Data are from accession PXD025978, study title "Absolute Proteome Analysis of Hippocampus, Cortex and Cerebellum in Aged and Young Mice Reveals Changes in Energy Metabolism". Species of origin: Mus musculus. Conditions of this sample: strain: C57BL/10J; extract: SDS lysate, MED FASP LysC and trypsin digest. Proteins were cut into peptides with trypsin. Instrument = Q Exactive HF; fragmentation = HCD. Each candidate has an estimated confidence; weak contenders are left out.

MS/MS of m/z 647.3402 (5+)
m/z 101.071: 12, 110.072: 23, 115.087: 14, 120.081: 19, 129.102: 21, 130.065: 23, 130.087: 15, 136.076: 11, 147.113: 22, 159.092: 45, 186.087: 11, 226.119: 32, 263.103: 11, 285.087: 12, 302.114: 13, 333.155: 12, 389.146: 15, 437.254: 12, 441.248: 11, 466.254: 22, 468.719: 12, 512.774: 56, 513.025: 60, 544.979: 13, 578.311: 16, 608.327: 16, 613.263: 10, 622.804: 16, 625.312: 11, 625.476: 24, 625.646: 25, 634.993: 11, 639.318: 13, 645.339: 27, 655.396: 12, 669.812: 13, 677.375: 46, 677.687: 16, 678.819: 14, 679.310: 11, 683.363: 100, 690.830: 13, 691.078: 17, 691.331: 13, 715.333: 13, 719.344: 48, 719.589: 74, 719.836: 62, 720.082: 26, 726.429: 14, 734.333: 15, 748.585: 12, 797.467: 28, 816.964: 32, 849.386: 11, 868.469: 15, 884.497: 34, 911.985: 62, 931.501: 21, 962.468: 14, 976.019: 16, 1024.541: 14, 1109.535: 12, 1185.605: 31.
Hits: {"VSARLQAASWDPQSCPQERPAGEVVRGPLK": "90%"}
Modifications: none; Elemental formula: C139H226N44O43S; Monoisotopic mass: 3231.6571 Da; Precursor error: +2.3 ppm; Explained intensity: 37%; Bonds covered: 10 of 29; Organism: Mus musculus; Precursor neutral mass: 3231.665 Da
Peak assignments:
101.071	Imm-Q
129.102	y1-H2O
130.087	y1-NH3
147.113	y1
159.092	Imm-W
226.119	int(PAG)
389.146	int(SWD)
544.979	y15+++
608.327	y17+++
655.396	b6
683.363	y19+++
726.429	b7
797.467	b8
816.964	y15++
868.469	y16++
884.497	b9
911.985	y17++
976.019	y18++
1024.541	y19++
1185.605	b11